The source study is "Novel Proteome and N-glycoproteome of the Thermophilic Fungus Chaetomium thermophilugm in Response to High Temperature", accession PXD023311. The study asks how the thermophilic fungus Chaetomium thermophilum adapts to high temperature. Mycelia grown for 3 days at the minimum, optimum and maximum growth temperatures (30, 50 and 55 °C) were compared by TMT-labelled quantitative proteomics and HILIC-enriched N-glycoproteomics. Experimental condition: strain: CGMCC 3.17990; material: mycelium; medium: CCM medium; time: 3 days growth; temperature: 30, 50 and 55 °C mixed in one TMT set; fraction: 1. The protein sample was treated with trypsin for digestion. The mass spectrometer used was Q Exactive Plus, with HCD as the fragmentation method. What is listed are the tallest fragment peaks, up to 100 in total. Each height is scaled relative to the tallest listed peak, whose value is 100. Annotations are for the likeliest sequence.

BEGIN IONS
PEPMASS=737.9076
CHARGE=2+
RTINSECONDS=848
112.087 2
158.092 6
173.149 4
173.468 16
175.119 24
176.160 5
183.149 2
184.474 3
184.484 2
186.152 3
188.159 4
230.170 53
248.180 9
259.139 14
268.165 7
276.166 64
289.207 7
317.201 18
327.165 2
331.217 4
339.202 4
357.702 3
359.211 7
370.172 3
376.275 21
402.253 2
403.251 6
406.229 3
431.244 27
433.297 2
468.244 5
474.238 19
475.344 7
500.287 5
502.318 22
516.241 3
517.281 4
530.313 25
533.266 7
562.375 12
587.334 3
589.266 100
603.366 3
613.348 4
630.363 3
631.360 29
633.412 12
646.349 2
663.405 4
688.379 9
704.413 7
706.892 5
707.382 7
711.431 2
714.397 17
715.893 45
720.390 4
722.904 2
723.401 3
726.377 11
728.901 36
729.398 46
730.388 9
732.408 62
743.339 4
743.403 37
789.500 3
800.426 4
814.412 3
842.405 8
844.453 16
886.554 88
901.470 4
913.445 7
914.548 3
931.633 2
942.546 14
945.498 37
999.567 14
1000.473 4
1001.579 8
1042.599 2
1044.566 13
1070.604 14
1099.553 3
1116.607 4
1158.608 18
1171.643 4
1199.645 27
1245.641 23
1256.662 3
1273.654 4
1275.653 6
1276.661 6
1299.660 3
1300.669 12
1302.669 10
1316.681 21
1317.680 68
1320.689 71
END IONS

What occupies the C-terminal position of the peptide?
It is arginine (R).

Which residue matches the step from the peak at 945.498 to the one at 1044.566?
Peak-to-peak difference 99.068; matches valine (V), residue mass 99.068.

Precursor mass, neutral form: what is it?
1473.801 Da, calculated as (m/z − 1.00728) × 2.

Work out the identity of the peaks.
[(175.12, "y1+"), (276.17, "y2+"), (533.27, "y5+"), (646.35, "y6+"), (743.40, "y7+"), (844.45, "y8+"), (945.50, "y9+"), (1044.57, "y10+"), (1158.61, "y11+"), (317.20, "b1+"), (431.24, "b2+"), (530.31, "b3+"), (631.36, "b4+"), (732.41, "b5+"), (942.55, "b7+"), (999.57, "b8+"), (1070.60, "b9+"), (1199.65, "b10+"), (158.09, "y1-NH3+"), (259.14, "y2-NH3+"), (516.24, "y5-NH3+"), (726.38, "y7-NH3+"), (613.35, "b4-H2O+"), (714.40, "b5-H2O+"), (289.21, "a1+"), (403.25, "a2+"), (502.32, "a3+"), (603.37, "a4+"), (704.41, "a5+"), (914.55, "a7+"), (1171.64, "a10+"), (728.90, "precursor-H2O++"), (729.40, "precursor-NH3++"), (268.17, "PLG internal"), (339.20, "PLGA internal"), (468.24, "PLGAE internal"), (112.09, "immonium R-NH3"), (230.17, "tag ion")]

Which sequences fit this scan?
[TMT6plex]-SNVTTPLGAETR (very high, 99%)

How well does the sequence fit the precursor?
A theoretical m/z of 737.9068 puts the error at +1.1 ppm.

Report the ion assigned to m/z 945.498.
Peak m/z 945.498 -> y9+: the last 9 residues (TTPLGAETR), charge 1+.

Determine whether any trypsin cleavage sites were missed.
No missed sites.

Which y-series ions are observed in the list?
y1, y2, y5, y6, y7, y8, y9, y10 and y11.